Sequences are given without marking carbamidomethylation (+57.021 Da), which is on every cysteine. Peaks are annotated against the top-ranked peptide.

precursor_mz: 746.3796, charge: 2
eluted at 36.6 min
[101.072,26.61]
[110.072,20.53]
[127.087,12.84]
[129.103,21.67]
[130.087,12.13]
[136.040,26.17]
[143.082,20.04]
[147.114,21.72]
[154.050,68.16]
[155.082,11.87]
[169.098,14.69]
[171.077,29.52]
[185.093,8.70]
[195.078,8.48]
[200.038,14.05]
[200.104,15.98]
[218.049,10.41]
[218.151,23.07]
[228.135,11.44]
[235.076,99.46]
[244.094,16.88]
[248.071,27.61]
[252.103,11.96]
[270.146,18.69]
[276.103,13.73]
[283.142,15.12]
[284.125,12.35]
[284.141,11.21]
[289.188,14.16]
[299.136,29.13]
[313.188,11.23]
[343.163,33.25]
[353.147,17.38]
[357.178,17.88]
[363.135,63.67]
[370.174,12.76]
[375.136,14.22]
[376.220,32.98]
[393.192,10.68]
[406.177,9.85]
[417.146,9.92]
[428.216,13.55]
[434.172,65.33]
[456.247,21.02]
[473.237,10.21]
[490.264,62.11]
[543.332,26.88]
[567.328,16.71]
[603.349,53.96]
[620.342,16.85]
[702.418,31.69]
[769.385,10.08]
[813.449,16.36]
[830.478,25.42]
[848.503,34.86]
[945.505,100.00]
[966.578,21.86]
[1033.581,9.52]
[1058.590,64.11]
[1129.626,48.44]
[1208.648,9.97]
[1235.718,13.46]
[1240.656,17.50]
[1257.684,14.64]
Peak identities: [(147.114, "y(1) +K"), (218.151, "y(2) +A"), (289.188, "y(3) +A"), (376.220, "y(4) +S"), (490.264, "y(5) +N"), (603.349, "y(6) +I"), (702.418, "y(7) +V"), (830.478, "y(8) +Q"), (945.505, "y(9) +D"), (1058.590, "y(10) +I"), (1129.626, "y(11) +A"), (1257.684, "y(12) +Q"), (235.076, "b(2) +SM[Oxidation]"), (363.135, "b(3) +Q"), (434.172, "b(4) +A"), (129.103, "y(1)-H2O"), (130.087, "y(1)-NH3"), (473.237, "y(5)-NH3"), (813.449, "y(8)-NH3"), (1240.656, "y(12)-NH3"), (620.342, "y(12)-H2O 2+"), (171.077, "b(2)-CH4SO"), (299.136, "b(3)-CH4SO"), (370.174, "b(4)-CH4SO"), (417.146, "b(4)-NH3"), (406.177, "a(4)"), (143.082, "AA internal"), (200.104, "QA internal"), (228.135, "QV internal"), (244.094, "DQ internal"), (276.103, "M[Oxidation]Q internal"), (313.188, "QAI internal"), (343.163, "DQV internal"), (357.178, "IDQ internal"), (428.216, "QAID internal"), (456.247, "IDQV internal"), (101.072, "Imm-Q")]
Peptide matches:
* SM[Oxidation]QAIDQVINSAAK (prob. 99%)
Modified residues: oxidation on M2
Elemental formula: C61H106N18O23S
Matched intensity: 70%
Organism: Homo sapiens
Measured neutral mass: 1490.745 Da
Order not shown by the fragments: S1-M2

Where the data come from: The sample was prepared from Homo sapiens. Sample conditions: clinical group: histologically normal; time: adult; material: heart; extract: basic reversed-phase peptide fractionation; method: basic reversed-phase fractionation, LTQ Orbitrap Velos; fraction: 24. Peptide fragmentation: HCD.